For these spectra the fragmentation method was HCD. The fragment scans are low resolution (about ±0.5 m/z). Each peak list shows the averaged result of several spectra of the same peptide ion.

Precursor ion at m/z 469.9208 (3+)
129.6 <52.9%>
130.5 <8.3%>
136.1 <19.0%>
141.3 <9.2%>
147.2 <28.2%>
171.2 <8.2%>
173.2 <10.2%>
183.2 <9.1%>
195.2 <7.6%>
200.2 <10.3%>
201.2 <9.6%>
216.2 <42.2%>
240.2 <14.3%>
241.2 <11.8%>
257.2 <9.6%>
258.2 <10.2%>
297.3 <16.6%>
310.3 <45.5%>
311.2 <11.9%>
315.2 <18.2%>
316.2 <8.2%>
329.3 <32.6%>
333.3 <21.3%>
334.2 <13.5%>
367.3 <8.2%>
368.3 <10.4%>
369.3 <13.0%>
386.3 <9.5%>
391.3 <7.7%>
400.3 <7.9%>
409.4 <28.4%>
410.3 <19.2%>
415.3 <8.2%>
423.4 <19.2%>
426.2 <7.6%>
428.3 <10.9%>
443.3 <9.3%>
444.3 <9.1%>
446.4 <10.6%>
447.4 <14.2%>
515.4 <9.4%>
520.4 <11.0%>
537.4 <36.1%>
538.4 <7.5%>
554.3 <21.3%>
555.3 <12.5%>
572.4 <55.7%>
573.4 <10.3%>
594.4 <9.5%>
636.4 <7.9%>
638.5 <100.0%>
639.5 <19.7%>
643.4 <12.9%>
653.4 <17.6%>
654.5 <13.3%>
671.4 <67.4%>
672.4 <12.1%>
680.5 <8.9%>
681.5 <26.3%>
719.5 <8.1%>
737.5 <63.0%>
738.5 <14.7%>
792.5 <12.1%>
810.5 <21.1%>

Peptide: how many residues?
The peptide has 12 residues.

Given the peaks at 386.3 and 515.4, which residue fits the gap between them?
The residue matching the gap of 129.1 is glutamate (E), residue mass 129.0.

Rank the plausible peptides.
1) KQEEGVVTNLYK (confidence 0.99)

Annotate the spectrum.
147.2 y1, 310.3 y2, 423.4 y3, 537.4 y4, 638.5 y5, 737.5 y6, 447.4 y8²⁺, 257.2 b2, 129.6 b2²⁺, 386.3 b3, 515.4 b4, 258.2 b4²⁺, 572.4 b5, 671.4 b6, 520.4 y4-NH3, 240.2 b2-NH3, 368.3 b3-H2O, 554.3 b5-H2O, 653.4 b6-H2O, 369.3 y6²⁺ or b3-NH3, 136.1 immonium Y, 538.4 y4 iso1, 573.4 b5 iso1, 639.5 y5 iso1, 672.4 b6 iso1, 738.5 y6 iso1

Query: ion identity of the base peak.
The identity of the m/z 638.5 peak is y5: the last 5 residues (TNLYK), charge 1+.

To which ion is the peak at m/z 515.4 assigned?
What appears at m/z 515.4 is b4, namely the first 4 residues (KQEE), charge 1+.

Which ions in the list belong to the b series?
b2, b3, b4, b5 and b6.